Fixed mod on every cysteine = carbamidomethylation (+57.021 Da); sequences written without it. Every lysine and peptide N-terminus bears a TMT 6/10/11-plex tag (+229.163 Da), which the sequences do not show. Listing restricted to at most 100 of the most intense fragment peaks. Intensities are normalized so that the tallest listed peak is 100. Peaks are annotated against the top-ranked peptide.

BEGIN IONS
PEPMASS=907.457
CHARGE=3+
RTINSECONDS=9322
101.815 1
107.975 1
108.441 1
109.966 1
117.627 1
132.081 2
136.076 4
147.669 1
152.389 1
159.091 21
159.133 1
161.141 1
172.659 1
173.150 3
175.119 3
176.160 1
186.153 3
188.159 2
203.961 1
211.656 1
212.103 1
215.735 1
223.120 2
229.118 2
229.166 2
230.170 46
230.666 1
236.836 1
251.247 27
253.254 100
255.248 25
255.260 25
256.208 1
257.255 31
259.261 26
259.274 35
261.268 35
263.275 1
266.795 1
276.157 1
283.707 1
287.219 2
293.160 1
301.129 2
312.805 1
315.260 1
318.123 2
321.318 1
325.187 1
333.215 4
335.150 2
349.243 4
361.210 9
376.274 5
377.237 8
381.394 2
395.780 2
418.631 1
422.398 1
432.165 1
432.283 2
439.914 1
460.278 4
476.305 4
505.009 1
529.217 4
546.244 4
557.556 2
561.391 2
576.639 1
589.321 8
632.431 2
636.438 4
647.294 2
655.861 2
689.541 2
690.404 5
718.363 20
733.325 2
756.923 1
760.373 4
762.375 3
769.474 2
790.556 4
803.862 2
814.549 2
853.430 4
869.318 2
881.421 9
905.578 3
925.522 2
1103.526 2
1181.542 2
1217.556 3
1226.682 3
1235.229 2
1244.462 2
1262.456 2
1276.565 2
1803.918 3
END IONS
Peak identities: 376.27 (y(1) +K), 790.56 (y(3) +GK), 395.78 (y(3)++), 905.58 (y(4) +D), 361.21 (b(1) +M), 460.28 (b(2) +V), 589.32 (b(3) +E), 718.36 (b(4) +E), 881.42 (b(5) +Y), 1181.54 (b(7) +WN), 333.22 (a(1)), 432.28 (a(2)), 853.43 (a(5)), 136.08 (Imm-Y), 159.09 (Imm-W), 230.17 (tag ion)
Matches:
1. MVEEYWNWEGDFDGKK (near certain)
Mods: only the fixed ones; Explained intensity: 25%; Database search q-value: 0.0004; Protein match: Elongation factor 1-gamma (MGAL_10B038562, A0A8B6FH66); Protein's organism: Mytilus galloprovincialis; Order not shown by the fragments: W6-N7, W8-F12, G14-K15
Likely interfering peptide: FVVDLDKNIDINDITPNCR, charge 3, m/z 907.15; its peaks: 175.12 (y(1)), 335.15 (y(2)), 476.31 (b(2)), 546.24 (y(4)), 647.29 (y(5)), 690.40 (b(4)), 760.37 (y(6)), 1217.56 (y(10))

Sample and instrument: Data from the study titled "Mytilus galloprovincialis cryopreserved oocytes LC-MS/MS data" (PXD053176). The specimen is from Mytilus galloprovincialis. Conditions of this sample: material: oocytes; multiplexed conditions: seawater control, DMSO 1.5 M, ethylene glycol 1.5 M, each cryoprotectant with flash freezing or monitored slow freezing; fraction: 5. Enzyme: trypsin. Spectra were acquired on LTQ Orbitrap Elite.